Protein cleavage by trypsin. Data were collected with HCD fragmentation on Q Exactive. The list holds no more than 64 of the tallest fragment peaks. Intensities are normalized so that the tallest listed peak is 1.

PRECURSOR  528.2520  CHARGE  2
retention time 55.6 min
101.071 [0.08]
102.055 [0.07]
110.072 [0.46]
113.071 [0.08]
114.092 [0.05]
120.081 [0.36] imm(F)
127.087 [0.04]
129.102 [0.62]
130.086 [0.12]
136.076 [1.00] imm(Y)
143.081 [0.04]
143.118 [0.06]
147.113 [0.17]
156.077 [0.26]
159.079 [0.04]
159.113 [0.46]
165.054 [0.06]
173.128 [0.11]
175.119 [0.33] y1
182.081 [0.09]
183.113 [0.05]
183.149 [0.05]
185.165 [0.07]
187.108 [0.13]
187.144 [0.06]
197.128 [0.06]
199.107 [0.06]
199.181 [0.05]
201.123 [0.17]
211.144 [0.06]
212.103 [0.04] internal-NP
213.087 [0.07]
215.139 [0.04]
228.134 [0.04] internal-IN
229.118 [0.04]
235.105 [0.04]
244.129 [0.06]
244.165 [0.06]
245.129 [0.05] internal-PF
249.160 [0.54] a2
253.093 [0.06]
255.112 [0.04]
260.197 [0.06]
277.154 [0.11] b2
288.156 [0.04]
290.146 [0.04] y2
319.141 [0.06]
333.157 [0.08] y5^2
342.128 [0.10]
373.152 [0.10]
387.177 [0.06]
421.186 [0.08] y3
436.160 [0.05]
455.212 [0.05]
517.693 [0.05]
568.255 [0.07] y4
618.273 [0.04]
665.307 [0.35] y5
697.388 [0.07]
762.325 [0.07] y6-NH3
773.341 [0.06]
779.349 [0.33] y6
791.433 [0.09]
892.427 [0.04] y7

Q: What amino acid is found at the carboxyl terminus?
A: It is arginine (R).

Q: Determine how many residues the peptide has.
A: 8 residues.

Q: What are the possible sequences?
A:
* YINPFMDR (0.99)